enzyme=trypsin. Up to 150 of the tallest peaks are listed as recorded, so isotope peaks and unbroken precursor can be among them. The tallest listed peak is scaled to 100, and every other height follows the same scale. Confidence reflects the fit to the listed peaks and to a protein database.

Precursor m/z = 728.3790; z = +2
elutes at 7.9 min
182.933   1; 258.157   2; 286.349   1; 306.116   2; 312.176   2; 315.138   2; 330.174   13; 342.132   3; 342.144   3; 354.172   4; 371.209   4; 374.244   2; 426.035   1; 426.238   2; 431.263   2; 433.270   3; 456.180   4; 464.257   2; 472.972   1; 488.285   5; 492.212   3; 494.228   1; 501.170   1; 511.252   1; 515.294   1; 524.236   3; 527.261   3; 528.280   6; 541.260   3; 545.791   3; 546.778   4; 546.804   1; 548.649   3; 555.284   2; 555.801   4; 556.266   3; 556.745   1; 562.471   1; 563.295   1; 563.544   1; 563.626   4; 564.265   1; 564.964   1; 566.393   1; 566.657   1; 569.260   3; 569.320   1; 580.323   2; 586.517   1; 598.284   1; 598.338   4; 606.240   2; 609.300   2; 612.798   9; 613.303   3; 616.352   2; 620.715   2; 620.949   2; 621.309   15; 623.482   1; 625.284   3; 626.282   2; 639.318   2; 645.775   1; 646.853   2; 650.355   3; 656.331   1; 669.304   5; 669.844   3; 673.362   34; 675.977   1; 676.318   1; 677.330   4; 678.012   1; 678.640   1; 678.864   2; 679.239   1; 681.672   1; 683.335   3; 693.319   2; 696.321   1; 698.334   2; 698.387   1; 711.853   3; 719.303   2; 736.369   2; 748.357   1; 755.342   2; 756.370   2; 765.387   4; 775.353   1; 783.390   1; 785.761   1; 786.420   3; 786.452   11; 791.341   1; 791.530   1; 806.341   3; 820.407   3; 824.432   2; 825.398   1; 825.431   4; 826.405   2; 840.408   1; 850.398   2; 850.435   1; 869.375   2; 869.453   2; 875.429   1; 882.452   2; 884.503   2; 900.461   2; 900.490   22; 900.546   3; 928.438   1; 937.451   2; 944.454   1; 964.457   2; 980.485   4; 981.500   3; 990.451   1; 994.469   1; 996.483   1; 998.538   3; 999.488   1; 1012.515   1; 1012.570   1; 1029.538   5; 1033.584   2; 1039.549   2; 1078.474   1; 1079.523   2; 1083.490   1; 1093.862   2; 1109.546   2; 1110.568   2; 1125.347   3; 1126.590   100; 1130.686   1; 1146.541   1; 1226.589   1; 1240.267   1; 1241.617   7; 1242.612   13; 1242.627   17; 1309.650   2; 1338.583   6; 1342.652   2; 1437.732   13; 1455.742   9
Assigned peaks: y3 +VQK (374.244), y4 +G (431.263), y5 +G (488.285), y6 +Q (616.352), y7 +G (673.362), y8 +L (786.452), y9 +N (900.490), y10 +E (1029.538), y11 +P (1126.590), y12 +D (1241.617), y12²⁺ (621.309), b3 +TLD (330.174), b5 +PE (556.266), b7 +NL (783.390), b8 +G (840.408), b13 (1309.650), y7-NH3 (656.331), y10-NH3 (1012.515), y11-NH3 (1109.546), y11-NH3²⁺ (555.284), y12-NH3²⁺ (612.798), b7-H2O (765.387), prec (1455.742), int. DPE (342.132), int. PENLG (511.252), y12-NH3²⁺ M+1 (613.303)
Top hit: TLDPENLGQGGVQK - 0.99
Modified residues: none; Elemental formula: C61H102N18O23; Precursor error: +4.8 ppm; Observed mass: 1454.743 Da; Order taken from the database: T1-L2, V12-Q13